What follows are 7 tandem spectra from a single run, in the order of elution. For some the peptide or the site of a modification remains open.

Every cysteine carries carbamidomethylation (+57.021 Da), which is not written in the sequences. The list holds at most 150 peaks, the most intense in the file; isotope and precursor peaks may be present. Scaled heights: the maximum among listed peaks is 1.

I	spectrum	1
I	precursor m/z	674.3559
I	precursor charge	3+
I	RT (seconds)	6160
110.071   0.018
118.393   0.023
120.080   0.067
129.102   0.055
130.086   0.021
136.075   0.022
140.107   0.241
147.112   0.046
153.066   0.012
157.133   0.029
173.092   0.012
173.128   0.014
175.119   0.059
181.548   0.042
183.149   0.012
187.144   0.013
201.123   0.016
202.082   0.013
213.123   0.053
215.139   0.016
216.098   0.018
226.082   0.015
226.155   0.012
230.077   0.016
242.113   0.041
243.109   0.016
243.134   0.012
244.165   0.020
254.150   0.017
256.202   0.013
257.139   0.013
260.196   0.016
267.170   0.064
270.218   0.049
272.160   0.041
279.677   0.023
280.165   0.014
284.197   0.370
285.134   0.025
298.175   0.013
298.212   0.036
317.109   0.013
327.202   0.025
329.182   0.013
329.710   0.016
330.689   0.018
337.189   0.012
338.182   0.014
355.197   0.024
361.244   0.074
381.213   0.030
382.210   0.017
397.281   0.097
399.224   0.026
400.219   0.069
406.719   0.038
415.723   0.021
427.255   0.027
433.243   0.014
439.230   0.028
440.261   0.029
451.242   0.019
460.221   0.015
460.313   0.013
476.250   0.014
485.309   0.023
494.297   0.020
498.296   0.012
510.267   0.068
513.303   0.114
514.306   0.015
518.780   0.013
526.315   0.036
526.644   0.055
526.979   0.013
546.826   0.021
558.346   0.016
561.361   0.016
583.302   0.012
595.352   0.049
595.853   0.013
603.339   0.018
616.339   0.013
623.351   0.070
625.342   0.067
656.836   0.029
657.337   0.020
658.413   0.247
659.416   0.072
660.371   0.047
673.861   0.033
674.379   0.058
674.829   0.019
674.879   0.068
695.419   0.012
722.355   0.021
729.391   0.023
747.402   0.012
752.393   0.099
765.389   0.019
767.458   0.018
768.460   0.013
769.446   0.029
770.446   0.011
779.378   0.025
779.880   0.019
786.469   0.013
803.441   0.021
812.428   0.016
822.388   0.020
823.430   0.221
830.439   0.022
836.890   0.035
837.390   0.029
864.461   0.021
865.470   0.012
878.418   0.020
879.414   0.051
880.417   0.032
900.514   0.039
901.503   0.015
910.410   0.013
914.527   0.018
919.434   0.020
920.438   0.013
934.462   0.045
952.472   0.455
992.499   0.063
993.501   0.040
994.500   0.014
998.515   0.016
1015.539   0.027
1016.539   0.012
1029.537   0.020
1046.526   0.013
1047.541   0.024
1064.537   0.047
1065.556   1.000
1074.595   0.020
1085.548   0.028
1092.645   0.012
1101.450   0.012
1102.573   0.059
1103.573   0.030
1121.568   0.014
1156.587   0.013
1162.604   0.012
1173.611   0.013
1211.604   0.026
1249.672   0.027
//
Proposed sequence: K[+56.0262]SQIFSTASDNQPTVTIK (confidence 90%)
Error: -0.9 ppm | Backbone bonds with an ion: 16 of 17 | Source protein: Endoplasmic reticulum chaperone BiP (HSPA5, P11021)
Annotation:
120.08	F immonium
129.10	y1-H2O+
130.09	y1-NH3+
147.11	y1+
157.13	a1+
244.17	a2+
254.15	b2-H2O+
260.20	y2+
272.16	b2+
280.17	internal PTV-H2O
298.18	internal PTV
317.11	internal SDN
329.18	internal SQI
329.71	y6++
330.69	b5++
361.24	y3+
382.21	b3-H2O+
399.22	internal PTVT
400.22	b3+
415.72	b7-H2O++
451.24	b8-H2O++
460.31	y4+
476.25	internal SQIF
485.31	a4+
513.30	b4+
514.31	b4+ isotope
561.36	y5+
658.41	y6+
659.42	y6+ isotope
660.37	b5+
729.39	b6-H2O+
747.40	b6+
769.45	y7-NH3+
770.45	y7-NH3+ isotope
786.47	y7+
830.44	b7-H2O+
900.51	y8+
998.52	y9-NH3+
1015.54	y9+
1016.54	y9+ isotope
1085.55	y10-NH3+
1102.57	y10+
1103.57	y10+ isotope
1156.59	y11-NH3+
1173.61	y11+

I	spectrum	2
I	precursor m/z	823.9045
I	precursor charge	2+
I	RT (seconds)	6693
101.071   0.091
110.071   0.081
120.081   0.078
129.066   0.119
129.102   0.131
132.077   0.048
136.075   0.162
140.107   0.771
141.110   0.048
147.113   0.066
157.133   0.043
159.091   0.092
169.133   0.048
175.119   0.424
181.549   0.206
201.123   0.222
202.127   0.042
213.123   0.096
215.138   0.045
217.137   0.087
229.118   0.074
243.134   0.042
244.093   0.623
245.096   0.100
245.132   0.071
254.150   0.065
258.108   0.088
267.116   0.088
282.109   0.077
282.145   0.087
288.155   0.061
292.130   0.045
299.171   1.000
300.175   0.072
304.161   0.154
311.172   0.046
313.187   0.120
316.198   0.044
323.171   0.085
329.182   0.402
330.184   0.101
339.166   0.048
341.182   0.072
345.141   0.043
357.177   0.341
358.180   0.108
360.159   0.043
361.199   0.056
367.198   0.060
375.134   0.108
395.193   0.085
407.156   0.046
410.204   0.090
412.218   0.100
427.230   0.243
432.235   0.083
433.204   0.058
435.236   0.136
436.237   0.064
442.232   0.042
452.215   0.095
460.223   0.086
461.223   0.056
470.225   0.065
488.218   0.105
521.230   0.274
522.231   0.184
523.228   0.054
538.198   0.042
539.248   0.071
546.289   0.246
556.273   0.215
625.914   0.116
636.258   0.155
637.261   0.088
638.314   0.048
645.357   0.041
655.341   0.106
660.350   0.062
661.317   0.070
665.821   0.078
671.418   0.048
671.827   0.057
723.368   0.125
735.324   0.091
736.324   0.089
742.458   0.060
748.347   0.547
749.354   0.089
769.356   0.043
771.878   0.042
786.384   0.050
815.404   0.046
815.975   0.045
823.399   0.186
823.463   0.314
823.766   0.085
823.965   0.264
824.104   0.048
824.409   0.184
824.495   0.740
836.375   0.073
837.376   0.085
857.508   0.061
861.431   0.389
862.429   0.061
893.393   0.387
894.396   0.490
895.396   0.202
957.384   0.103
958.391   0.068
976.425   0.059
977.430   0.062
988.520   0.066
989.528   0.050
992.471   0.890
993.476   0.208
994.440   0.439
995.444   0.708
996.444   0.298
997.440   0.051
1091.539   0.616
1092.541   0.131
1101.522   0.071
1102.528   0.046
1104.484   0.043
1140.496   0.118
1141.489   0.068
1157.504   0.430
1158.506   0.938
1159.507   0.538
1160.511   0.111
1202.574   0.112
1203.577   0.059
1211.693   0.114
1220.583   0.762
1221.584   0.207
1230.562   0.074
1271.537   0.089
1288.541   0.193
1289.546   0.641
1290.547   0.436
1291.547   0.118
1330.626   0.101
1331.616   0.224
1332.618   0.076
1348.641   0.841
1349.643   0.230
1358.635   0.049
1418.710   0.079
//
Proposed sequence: NK[+56.0262]QEVMISDLEER (confidence 90%)
Error: -2.2 ppm | Backbone bonds with an ion: 11 of 12 | Source protein: Myosin-10 (MYH10, P35580)
Annotation:
101.07	Q immonium
175.12	y1+
282.15	b2-NH3+
299.17	b2+
300.18	b2+ isotope
304.16	y2+
339.17	internal QEV-H2O
357.18	internal QEV
358.18	internal QEV isotope
360.16	internal EVM
410.20	b3-NH3+
427.23	b3+
433.20	y3+
442.23	internal K[+56.0262]QE
488.22	internal QEVM
539.25	b4-NH3+
546.29	y4+
556.27	b4+
638.31	b5-NH3+
655.34	b5+
661.32	y5+
665.82	y11-H2O++
748.35	y6+
749.35	y6+ isotope
769.36	b6-NH3+
786.38	b6+
861.43	y7+
862.43	y7+ isotope
992.47	y8+
993.48	y8+ isotope
1091.54	y9+
1092.54	y9+ isotope
1101.52	b9+
1102.53	b9+ isotope
1202.57	y10-H2O+
1203.58	y10-H2O+ isotope
1220.58	y10+
1221.58	y10+ isotope
1330.63	y11-H2O+
1331.62	y11-NH3+
1332.62	y11-NH3+ isotope
1348.64	y11+
1349.64	y11+ isotope

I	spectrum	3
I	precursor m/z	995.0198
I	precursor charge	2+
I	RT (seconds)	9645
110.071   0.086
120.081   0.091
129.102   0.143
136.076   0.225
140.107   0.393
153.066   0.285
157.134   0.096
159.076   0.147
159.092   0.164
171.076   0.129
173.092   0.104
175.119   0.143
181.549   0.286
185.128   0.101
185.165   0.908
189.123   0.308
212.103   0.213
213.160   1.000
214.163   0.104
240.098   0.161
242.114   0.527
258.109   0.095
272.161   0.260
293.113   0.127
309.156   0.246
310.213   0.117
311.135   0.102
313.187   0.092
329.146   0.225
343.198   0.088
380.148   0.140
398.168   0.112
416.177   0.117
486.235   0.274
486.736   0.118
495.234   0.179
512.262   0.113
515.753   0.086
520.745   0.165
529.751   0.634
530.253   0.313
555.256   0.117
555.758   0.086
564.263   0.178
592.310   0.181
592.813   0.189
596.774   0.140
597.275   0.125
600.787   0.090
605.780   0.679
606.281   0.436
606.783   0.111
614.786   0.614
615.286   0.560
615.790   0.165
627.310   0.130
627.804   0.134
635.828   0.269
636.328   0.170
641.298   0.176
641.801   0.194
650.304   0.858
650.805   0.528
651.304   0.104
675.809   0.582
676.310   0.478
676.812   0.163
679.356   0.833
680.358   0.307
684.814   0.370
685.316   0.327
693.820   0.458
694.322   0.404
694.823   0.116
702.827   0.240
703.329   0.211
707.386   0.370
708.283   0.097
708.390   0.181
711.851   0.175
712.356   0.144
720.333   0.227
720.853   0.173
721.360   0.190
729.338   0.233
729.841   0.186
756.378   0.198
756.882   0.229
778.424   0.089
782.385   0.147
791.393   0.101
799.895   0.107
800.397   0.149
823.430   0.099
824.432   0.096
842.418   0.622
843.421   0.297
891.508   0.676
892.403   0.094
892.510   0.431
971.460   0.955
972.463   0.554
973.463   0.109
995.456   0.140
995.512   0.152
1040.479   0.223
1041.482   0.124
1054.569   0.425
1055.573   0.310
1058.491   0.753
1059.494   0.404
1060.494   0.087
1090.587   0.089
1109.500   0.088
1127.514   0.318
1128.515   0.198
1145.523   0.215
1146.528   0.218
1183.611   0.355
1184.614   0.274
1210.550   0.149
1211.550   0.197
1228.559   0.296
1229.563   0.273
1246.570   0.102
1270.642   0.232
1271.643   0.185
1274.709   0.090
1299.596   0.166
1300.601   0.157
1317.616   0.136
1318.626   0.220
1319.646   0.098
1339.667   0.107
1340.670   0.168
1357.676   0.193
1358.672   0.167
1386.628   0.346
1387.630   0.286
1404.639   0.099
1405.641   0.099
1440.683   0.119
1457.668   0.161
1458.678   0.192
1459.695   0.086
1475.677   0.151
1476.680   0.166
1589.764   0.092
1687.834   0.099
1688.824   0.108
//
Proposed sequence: VLPPNWK[+56.0262]YESSTASALVA (confidence 90%)
Error: -0.2 ppm | Backbone bonds with an ion: 10 of 17 | Source protein: Small ribosomal subunit protein uS15 (RPS13, P62277)
Annotation:
136.08	Y immonium
159.09	W immonium
185.17	a2+
189.12	y2+
213.16	b2+
214.16	b2+ isotope
272.16	internal SAL
309.16	internal PPN
310.21	b3+
343.20	internal ASAL
380.15	internal YES
495.23	internal PPNW
564.26	internal K[+56.0262]YES
592.31	b9++
592.81	b9++ isotope
627.31	b10-NH3++
635.83	b10++
636.33	b10++ isotope
679.36	internal PPNWK[+56.0262]
680.36	internal PPNWK[+56.0262] isotope
707.39	b6+
708.39	b6+ isotope
721.36	b12-NH3++
756.38	b13-H2O++
756.88	b13-H2O++ isotope
799.90	b14-H2O++
800.40	b14-H2O++ isotope
842.42	internal PPNWK[+56.0262]Y
843.42	internal PPNWK[+56.0262]Y isotope
891.51	b7+
892.51	b7+ isotope
1054.57	b8+
1055.57	b8+ isotope
1183.61	b9+
1184.61	b9+ isotope
1270.64	b10+
1271.64	b10+ isotope
1339.67	b11-H2O+
1340.67	b11-H2O+ isotope
1357.68	b11+
1358.67	b11+ isotope
1687.83	b15+
1688.82	b15+ isotope

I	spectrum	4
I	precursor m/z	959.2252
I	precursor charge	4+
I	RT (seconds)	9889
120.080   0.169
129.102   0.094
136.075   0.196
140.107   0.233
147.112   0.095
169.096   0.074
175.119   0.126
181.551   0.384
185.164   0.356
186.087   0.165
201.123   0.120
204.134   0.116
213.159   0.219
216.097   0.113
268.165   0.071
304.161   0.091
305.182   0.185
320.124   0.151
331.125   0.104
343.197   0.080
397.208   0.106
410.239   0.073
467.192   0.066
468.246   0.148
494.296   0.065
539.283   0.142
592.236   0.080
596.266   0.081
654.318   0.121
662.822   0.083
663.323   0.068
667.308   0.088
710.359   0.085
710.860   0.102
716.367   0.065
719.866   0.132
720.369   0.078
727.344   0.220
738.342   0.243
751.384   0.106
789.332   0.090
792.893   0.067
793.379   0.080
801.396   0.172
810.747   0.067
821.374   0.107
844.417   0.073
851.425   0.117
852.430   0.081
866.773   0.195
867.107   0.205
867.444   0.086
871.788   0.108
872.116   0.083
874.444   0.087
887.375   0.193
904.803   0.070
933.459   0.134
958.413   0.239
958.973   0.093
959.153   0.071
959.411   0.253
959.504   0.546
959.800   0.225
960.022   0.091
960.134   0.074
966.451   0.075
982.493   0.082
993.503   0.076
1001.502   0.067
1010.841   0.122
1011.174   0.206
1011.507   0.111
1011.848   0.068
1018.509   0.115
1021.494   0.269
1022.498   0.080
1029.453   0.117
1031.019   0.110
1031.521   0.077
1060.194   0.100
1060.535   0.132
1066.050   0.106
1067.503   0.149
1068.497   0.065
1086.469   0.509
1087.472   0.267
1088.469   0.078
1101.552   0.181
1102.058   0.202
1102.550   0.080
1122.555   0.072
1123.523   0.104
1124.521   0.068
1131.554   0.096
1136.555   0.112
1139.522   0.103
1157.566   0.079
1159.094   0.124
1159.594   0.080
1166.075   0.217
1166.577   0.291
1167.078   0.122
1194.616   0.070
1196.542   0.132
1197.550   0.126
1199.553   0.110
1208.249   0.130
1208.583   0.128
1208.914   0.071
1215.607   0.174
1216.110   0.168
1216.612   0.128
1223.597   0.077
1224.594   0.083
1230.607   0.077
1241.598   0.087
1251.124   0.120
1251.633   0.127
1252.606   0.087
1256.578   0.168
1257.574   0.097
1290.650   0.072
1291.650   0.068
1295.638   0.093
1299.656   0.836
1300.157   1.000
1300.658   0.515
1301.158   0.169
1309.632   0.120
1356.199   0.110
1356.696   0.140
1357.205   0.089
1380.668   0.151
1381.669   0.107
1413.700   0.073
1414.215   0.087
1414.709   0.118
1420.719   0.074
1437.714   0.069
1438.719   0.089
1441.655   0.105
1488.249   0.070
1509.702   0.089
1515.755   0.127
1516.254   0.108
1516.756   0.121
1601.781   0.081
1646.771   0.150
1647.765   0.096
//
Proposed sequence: LVSQDNFGFDLPAVEAATK[+56.0262]KHEAIETDIAAYEER (confidence 45%); alternatively LVSQDNFGFDLPAVEAATKK[+56.0262]HEAIETDIAAYEER (confidence 40%); alternatively other (confidence 15%)
Source protein: Spectrin beta chain, non-erythrocytic 1 (SPTBN1, Q01082)
Annotation for the leading candidate:
120.08	F immonium
136.08	Y immonium
169.10	internal PA
175.12	y1+
185.16	a2+
213.16	b2+
216.10	internal SQ
268.17	internal PAV
304.16	y2+
320.12	internal GFD
331.13	internal SQD
397.21	internal DLPA
410.24	b4-H2O+
467.19	internal FGFD
468.25	internal PAVEA
539.28	internal PAVEAA
596.27	y4+
667.31	y5+
738.34	y6+
810.75	y21+++
851.43	y7+
852.43	y7+ isotope
866.77	y23+++
867.11	y23+++ isotope
867.44	y23+++ 2nd isotope
966.45	y8+
1010.84	y27+++
1011.17	y27+++ isotope
1011.51	y27+++ 2nd isotope
1011.85	y27+++ 3rd isotope
1066.05	y18++
1067.50	y9+
1101.55	y19++
1102.06	y19++ isotope
1102.55	y19++ 2nd isotope
1166.08	y20++
1166.58	y20++ isotope
1167.08	y20++ 2nd isotope
1196.54	y10+
1197.55	y10+ isotope
1215.61	y21++
1216.11	y21++ isotope
1216.61	y21++ 2nd isotope
1251.12	y22++
1251.63	y22++ isotope
1290.65	y23-H2O++
1299.66	y23++
1300.16	y23++ isotope
1300.66	y23++ 2nd isotope
1301.16	y23++ 3rd isotope
1309.63	y11+
1356.20	y24++
1356.70	y24++ isotope
1357.21	y24++ 2nd isotope
1380.67	y12+
1381.67	y12+ isotope
1413.70	y25++
1509.70	y13+
1515.76	y27++
1516.25	y27++ isotope
1516.76	y27++ 2nd isotope
1646.77	y14+
1647.77	y14+ isotope

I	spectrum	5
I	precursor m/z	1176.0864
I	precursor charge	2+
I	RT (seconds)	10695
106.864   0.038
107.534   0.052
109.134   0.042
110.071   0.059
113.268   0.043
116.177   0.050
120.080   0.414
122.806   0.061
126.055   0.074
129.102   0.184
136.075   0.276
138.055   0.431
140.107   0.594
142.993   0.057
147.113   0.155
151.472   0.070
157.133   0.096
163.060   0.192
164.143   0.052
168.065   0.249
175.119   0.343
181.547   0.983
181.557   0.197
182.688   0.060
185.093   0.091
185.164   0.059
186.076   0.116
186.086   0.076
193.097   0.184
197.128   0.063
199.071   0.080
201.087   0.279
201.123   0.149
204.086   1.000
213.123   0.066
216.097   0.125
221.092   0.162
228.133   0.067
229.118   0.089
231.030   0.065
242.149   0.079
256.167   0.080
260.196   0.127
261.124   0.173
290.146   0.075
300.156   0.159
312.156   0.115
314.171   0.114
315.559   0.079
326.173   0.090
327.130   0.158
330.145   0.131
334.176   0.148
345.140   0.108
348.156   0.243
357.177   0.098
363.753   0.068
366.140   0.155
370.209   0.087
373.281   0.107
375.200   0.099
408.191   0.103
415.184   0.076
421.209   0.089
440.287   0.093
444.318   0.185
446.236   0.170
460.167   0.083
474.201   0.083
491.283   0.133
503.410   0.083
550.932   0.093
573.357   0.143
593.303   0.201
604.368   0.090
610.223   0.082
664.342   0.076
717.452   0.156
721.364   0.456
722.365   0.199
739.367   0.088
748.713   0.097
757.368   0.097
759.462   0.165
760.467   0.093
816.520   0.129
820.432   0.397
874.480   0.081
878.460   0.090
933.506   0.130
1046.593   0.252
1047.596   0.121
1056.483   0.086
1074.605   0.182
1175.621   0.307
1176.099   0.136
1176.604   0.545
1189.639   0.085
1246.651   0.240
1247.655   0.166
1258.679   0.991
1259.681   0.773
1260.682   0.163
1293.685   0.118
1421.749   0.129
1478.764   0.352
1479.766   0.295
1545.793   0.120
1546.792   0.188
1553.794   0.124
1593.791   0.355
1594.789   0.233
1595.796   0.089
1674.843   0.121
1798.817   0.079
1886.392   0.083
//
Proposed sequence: EAFLNTEDK[+56.0262]GDSLDSVEALIK via the M+1 peak (confidence 90%)
Backbone bonds with an ion: 14 of 20 | Source protein: Spectrin alpha chain, non-erythrocytic 1 (SPTAN1, Q13813)
Annotation:
120.08	F immonium
129.10	y1-H2O+
147.11	y1+
201.09	b2+
260.20	y2+
330.15	b3-H2O+
348.16	b3+
373.28	y3+
444.32	y4+
573.36	y5+
759.46	y7+
760.47	y7+ isotope
874.48	y8+
1074.61	y10+
1189.64	y11+
1246.65	y12+
1247.66	y12+ isotope
1545.79	y14+
1546.79	y14+ isotope
1674.84	y15+

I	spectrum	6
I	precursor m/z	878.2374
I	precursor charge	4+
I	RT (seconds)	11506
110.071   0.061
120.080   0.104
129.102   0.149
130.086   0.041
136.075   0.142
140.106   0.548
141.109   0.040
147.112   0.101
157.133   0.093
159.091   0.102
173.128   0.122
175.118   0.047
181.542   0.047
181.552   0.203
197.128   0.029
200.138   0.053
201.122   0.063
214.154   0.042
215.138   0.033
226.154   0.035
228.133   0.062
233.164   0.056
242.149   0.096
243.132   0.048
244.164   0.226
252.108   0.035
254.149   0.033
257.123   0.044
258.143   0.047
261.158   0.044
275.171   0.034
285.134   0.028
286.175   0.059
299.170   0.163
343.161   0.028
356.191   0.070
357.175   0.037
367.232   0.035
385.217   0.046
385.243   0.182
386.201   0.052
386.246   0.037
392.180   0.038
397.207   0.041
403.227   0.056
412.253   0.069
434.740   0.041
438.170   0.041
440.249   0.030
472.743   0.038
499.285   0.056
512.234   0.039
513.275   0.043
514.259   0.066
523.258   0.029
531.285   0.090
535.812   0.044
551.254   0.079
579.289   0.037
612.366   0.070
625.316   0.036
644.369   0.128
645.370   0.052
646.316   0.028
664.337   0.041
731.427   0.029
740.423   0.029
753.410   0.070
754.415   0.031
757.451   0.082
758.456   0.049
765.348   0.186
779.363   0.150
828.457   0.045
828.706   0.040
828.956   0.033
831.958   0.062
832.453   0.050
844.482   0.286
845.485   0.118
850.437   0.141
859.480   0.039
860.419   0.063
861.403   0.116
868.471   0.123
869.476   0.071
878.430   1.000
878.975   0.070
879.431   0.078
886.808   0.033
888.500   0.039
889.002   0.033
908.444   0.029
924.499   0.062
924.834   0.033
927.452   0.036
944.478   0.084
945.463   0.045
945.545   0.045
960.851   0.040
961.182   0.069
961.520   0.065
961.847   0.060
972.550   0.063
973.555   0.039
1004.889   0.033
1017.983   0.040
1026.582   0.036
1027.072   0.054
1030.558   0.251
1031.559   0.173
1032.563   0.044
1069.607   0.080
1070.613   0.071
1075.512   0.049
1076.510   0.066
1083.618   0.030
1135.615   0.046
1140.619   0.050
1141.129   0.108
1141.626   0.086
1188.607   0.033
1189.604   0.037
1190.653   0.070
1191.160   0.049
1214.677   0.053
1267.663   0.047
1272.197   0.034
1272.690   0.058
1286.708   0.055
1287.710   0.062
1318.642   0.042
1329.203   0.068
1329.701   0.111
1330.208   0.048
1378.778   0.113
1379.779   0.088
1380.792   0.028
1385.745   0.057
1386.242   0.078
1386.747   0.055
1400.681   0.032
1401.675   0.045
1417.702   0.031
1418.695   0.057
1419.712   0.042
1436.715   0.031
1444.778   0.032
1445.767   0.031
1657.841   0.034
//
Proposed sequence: SLK[+56.0262]NLQLDYVDLYLIHFPVSVKPGEEVIPK (confidence 40%); alternatively other (confidence 60%)
Annotation:
110.07	H immonium
120.08	F immonium
129.10	y1-H2O+
130.09	y1-NH3+
136.08	Y immonium
147.11	y1+
173.13	a2+
201.12	b2+
226.15	y2-H2O+
244.16	y2+
286.18	internal VSV
356.19	internal NLQ
357.18	internal QLD
367.23	b3-H2O+
385.24	b3+
386.25	b3+ isotope
392.18	internal LDY
412.25	internal LK[+56.0262]N
434.74	y8++
499.29	b4+
512.23	internal PGEEV
612.37	b5+
625.32	internal PGEEVI
664.34	b11-H2O++
740.42	b6+
753.41	y7-H2O+
754.42	y7-H2O+ isotope
831.96	y15++
832.45	y15++ isotope
868.47	y8+
869.48	y8+ isotope
888.50	y16++
889.00	y16++ isotope
924.50	b15++
1026.58	y18++
1140.62	y20++
1141.13	y20++ isotope
1141.63	y20++ 2nd isotope
1329.20	y23++
1329.70	y23++ isotope
1330.21	y23++ 2nd isotope
1378.78	y13+
1379.78	y13+ isotope
1380.79	y13+ 2nd isotope
1385.75	y24++
1386.24	y24++ isotope
1386.75	y24++ 2nd isotope

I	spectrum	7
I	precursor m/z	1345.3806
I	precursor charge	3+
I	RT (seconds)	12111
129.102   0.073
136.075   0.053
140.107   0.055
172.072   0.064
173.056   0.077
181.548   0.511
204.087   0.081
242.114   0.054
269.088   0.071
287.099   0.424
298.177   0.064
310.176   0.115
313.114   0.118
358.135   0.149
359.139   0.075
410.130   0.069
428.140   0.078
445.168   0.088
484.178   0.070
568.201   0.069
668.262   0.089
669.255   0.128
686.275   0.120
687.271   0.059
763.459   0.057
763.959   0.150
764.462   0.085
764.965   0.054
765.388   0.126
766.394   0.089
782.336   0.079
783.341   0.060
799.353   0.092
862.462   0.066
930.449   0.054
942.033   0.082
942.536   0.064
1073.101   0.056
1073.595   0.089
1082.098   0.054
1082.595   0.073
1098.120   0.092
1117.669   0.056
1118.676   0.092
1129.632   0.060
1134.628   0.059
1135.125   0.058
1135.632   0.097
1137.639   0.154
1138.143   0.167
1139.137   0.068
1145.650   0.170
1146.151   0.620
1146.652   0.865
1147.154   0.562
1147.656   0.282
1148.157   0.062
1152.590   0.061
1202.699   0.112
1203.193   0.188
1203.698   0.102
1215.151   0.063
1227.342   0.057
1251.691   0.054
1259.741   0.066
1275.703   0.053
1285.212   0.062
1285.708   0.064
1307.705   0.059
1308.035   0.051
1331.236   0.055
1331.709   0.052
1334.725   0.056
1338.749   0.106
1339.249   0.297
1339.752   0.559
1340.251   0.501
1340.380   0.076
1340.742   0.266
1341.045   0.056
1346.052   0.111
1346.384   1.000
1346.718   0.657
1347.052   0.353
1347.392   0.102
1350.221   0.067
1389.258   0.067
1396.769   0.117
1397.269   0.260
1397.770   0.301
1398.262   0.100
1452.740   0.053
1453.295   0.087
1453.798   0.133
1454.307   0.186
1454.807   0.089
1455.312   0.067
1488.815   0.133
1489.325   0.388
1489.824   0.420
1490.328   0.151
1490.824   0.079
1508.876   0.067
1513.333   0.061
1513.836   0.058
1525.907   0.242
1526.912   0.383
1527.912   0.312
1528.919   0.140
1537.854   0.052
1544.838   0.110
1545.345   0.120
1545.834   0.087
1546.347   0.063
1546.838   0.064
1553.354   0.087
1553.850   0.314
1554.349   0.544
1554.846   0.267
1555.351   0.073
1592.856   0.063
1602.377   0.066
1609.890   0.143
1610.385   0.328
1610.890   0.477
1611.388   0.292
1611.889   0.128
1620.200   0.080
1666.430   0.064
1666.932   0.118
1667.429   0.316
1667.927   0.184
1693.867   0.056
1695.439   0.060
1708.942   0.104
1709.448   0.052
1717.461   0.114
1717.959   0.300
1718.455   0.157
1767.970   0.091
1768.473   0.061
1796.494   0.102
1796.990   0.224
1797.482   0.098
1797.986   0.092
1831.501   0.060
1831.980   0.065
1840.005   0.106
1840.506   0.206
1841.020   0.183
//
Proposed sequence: no confident match

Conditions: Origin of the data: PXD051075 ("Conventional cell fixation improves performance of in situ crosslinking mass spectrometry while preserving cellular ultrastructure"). The study covers Escherichia coli and Homo sapiens. The study tests whether pre-fixing cells with 4% formaldehyde, optionally followed by Triton X-100 permeabilization, preserves cell structure and improves in situ protein labeling and crosslinking for crosslinking mass spectrometry. These runs are monovalent NHS-ester labeling experiments in A549 lung carcinoma cells, comparing live cells with formaldehyde-fixed and fixed plus permeabilized cells, to measure the percent of the proteome labeled. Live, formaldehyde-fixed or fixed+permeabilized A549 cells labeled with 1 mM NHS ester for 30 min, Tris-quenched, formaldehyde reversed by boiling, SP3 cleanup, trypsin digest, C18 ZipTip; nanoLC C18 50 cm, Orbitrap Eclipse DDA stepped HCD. Experimental condition: strain: A549; material: cells; treatment: 4% formaldehyde fixation; dose: 1 mM labeling reagent; time: 30 min labeling; medium: Ham's F-12K with 10% FBS. The sample was digested using trypsin. Spectra from Orbitrap Eclipse, fragmentation method HCD.